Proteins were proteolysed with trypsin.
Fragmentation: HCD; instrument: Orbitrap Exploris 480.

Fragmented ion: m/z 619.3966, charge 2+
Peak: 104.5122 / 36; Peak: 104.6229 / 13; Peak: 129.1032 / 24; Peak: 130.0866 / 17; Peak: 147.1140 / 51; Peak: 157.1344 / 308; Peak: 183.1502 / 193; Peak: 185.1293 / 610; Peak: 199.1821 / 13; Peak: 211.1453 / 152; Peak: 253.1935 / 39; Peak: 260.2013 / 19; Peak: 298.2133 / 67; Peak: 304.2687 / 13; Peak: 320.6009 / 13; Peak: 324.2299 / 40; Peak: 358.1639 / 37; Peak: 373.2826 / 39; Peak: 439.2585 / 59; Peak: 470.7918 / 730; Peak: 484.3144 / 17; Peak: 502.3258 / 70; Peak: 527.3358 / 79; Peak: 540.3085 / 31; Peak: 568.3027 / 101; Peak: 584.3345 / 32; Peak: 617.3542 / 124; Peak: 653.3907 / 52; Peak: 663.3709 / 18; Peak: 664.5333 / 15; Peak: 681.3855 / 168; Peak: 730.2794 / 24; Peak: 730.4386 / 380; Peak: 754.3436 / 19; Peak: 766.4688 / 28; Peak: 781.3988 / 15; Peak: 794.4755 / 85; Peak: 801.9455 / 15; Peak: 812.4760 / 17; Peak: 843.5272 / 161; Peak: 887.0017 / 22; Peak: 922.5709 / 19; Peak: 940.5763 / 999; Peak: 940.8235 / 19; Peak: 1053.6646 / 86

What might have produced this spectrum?
ALLPILDELLK - very high, 99%

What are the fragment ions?
129.10 y1-H2O, 130.09 y1-NH3, 147.11 y1, 157.13 a2, 183.15 internal LP-CO, 185.13 b2, 211.15 internal LP, 260.20 y2, 298.21 b3, 324.23 internal LLP, 358.16 internal LDE, 373.28 y3, 439.26 internal PILD, 470.79 y8^2, 484.31 y4-H2O, 502.33 y4, 527.34 y9^2, 568.30 internal PILDE, 617.35 y5, 681.39 internal PILDEL, 730.44 y6, 843.53 y7, 922.57 y8-H2O, 940.58 y8, 1053.66 y9

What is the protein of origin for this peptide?
Uridine kinase (C3Y92_01190, A0A4P6HHG7, Solidesulfovibrio carbinolicus), residues 63 to 73.

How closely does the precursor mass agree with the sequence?
The calculated m/z equals 619.3919; accordingly, the error equals +7.5 ppm.

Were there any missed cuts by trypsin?
None.